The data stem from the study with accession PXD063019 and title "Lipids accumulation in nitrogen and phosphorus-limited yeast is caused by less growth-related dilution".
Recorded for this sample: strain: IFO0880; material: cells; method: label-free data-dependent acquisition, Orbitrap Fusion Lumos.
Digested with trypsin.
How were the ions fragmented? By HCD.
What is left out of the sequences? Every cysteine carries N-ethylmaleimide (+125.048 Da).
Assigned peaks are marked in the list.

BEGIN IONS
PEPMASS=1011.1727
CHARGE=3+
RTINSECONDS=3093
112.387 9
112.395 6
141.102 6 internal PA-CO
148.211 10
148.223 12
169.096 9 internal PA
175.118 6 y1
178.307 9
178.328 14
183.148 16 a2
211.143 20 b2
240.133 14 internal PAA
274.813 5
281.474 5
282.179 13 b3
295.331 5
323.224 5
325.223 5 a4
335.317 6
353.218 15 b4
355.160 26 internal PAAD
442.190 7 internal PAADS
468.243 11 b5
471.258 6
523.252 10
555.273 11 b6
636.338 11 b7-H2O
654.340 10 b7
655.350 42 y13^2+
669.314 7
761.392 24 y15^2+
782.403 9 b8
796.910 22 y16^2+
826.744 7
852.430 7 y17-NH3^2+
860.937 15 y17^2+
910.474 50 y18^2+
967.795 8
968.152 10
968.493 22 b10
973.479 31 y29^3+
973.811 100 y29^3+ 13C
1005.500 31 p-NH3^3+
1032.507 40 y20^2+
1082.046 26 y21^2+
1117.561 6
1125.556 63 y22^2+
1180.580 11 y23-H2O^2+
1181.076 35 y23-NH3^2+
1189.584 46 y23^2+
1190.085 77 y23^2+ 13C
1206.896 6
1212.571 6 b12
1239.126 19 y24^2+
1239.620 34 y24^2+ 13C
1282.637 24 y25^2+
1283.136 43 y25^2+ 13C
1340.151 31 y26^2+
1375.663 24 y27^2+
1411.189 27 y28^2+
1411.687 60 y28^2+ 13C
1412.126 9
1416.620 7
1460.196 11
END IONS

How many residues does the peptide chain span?
30 amino acid residues.

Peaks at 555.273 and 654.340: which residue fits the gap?
Peak-to-peak difference 99.067; matches valine (V), residue mass 99.068.

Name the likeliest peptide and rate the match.
LPAADSVQSVEDVQAPDAASTSPAPRPAQR
Confidence: 98%